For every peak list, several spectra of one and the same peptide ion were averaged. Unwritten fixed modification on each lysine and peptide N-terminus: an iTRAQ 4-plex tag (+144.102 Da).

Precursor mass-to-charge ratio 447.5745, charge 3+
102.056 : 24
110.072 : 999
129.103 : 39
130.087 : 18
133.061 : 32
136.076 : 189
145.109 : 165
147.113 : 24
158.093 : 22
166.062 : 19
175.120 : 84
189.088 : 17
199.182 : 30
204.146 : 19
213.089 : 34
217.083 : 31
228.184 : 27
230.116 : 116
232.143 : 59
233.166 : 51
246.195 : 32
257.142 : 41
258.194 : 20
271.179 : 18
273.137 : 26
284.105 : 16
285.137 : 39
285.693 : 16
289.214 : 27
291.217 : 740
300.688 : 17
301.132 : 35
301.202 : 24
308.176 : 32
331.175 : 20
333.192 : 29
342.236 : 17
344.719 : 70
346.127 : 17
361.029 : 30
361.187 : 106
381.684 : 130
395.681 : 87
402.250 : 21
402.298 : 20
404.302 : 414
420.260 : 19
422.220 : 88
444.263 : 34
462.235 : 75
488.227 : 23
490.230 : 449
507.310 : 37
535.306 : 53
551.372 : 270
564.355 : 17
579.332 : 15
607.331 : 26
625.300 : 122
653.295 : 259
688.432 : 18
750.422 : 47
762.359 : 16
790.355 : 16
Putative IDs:
  SEEYHFIK | almost certain
Formula: C57[13C]6H93N13[15N]2O17 | Intensity explained: 76%
Fragment annotation:
immonium E: 102.056
immonium H: 110.072
immonium Y: 136.076
cleaved tag: 145.109
a1: 204.146
b1: 232.143
internal-HF-28: 257.142
internal-YH-28: 273.137
internal-HF: 285.137
y1: 291.217
internal-YH: 301.132
a2: 333.192
y4^2: 344.719
b2: 361.187
b5^2: 395.681
y2: 404.302
a3: 462.235
b3: 490.230
y3: 551.372
a4: 625.300
b4: 653.295
y4: 688.432
a5: 762.359
b5: 790.355

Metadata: Organism of origin: Plasmodium falciparum. Fragmentation: HCD.